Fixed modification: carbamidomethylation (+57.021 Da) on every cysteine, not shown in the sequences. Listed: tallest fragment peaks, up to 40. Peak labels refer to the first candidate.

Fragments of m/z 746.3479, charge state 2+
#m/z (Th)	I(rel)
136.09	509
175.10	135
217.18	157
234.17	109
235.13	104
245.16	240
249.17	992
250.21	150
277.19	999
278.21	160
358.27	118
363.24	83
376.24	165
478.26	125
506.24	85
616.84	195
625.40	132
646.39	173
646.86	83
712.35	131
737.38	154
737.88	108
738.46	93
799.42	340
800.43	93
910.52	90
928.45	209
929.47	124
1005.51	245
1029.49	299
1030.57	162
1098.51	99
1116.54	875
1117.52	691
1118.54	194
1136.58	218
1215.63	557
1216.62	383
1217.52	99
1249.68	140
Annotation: [(234.17, "y2 +SK"), (363.24, "y3 +E"), (478.26, "y4 +D"), (625.40, "y5 +F"), (712.35, "y6 +S"), (799.42, "y7 +S"), (928.45, "y8 +E"), (1029.49, "y9 +T"), (1116.54, "y10 +S"), (1215.63, "y11 +V"), (277.19, "b2 +LY"), (376.24, "b3 +V"), (217.18, "y2-NH3"), (910.52, "y8-H2O"), (506.24, "y9-H2O 2+"), (1098.51, "y10-H2O"), (358.27, "b3-H2O"), (249.17, "a2"), (737.38, "parent-H2O 2+"), (136.09, "immonium Y"), (800.43, "y7 M+1"), (929.47, "y8 M+1"), (1030.57, "y9 M+1"), (1117.52, "y10 M+1"), (1216.62, "y11 M+1")]
Candidate: LYVSTESSFDESK (confident, 99%)
PTMs: none | Molecular formula: C65H98N14O26 | Theoretical neutral mass: 1490.6777 Da | Mass error: +2.4 ppm | Share of listed intensity explained: 77% | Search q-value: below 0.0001 | From protein: Hydroxymethylglutaryl-CoA synthase (Nmar_0828, A9A5L3) | Residues whose order the peaks leave open: L1-Y2, S12-K13

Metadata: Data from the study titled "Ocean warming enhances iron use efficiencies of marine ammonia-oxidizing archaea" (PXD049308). Source organism: Nitrosopumilus maritimus SCM1. Mid-exponential cells; proteins extracted by modified bead-beating method, trypsin digested; LC-MS/MS on Dionex nanoLC coupled to Thermo Orbitrap Fusion. Enzyme used for proteolysis: trypsin. Instrument = Orbitrap Fusion. Fragment m/z values are accurate only to about 0.5.